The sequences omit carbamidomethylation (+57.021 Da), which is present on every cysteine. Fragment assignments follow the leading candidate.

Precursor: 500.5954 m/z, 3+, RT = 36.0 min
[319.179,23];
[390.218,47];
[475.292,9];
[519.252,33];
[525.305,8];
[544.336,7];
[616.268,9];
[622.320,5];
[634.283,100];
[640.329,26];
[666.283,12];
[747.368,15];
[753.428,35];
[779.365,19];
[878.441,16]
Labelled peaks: y3 +GSR = 319.179, y4 +A = 390.218, y5 +E = 519.252, y6 +D = 634.283, y7 +I = 747.368, b5 = 525.305, b6 +D = 640.329, b7 +L = 753.428, y6-H2O = 616.268, b6-H2O = 622.320
What it could be:
#1 PDKAIDLIDEAGSR (very likely)
Modifications: none
Chemical formula: C63H106N18O24
Theoretical neutral mass: 1498.7627 Da
Mass error: +1.1 ppm
Matched intensity: 83%
Neutral mass: 1498.764 Da
Residues the ladder does not order: P1-I5, G12-R14

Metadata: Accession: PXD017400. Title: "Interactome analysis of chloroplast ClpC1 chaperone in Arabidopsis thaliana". The sample was prepared from Arabidopsis thaliana. Experimental condition: material: rosette leaf, StrepTactin affinity eluate. The protease used was trypsin. These spectra were measured on Q Exactive.